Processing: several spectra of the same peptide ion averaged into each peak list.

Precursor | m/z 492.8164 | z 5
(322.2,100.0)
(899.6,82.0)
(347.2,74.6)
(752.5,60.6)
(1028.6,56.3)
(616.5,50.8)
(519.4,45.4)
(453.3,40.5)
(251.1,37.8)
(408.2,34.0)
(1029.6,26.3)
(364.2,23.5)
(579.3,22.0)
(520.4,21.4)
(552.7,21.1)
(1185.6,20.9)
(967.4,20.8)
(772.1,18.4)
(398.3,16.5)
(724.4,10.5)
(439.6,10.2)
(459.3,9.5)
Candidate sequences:
- NEHMTEDMFC(cam)HEFHLVDLR (probable)
Elemental formula: C105H154N30O33S3
Monoisotopic mass: 2459.0457 Da
Explained intensity: 29%
Bonds covered: 3 of 18
Identified fragments:
  752.5 y6+
  899.6 y7+
  1028.6 y8+
  364.2 b3-NH3+
  724.4 b6-H2O+

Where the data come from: Species: Zea mays. The technique used to fragment the peptides was HCD. Fragment tolerance: 0.5 m/z.